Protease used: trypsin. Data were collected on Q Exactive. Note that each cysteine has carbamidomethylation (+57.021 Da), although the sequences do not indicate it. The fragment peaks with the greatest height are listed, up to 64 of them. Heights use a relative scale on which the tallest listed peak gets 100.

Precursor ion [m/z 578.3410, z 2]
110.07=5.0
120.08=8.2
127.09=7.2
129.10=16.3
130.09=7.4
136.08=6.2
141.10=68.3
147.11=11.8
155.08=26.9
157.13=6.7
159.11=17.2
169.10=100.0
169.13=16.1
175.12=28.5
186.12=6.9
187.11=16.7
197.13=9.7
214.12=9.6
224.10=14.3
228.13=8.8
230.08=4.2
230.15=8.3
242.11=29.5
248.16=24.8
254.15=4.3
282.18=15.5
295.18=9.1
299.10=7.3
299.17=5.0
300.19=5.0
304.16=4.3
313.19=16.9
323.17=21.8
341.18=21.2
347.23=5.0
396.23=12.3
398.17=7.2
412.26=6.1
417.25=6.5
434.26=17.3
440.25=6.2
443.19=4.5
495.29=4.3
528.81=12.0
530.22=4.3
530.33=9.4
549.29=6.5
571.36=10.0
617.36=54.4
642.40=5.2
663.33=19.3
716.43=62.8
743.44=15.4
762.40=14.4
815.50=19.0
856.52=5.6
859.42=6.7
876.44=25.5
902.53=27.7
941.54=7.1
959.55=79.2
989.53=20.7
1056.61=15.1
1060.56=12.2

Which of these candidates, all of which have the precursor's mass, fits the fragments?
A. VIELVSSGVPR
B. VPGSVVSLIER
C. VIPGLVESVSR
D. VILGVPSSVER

The answer is B. Looking at matched b and y ions, we get 3 for A, 15 for B, 3 for C and 4 for D.

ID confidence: high, 99%
Peaks accounted for:
| m/z | ion |
|---|---|
| 169.13 | a2 |
| 175.12 | y1 |
| 197.13 | b2 |
| 224.10 | int PGS-H2O |
| 242.11 | int PGS |
| 254.15 | b3 |
| 282.18 | int VSL-H2O |
| 300.19 | int VSL |
| 304.16 | y2 |
| 313.19 | a4 |
| 323.17 | b4-H2O |
| 341.18 | b4 |
| 412.26 | a5 |
| 417.25 | y3 |
| 440.25 | b5 |
| 528.81 | y10²⁺ |
| 530.33 | y4 |
| 617.36 | y5 |
| 716.43 | y6 |
| 815.50 | y7 |
| 902.53 | y8 |
| 941.54 | y9-H2O |
| 959.55 | y9 |
| 1056.61 | y10 |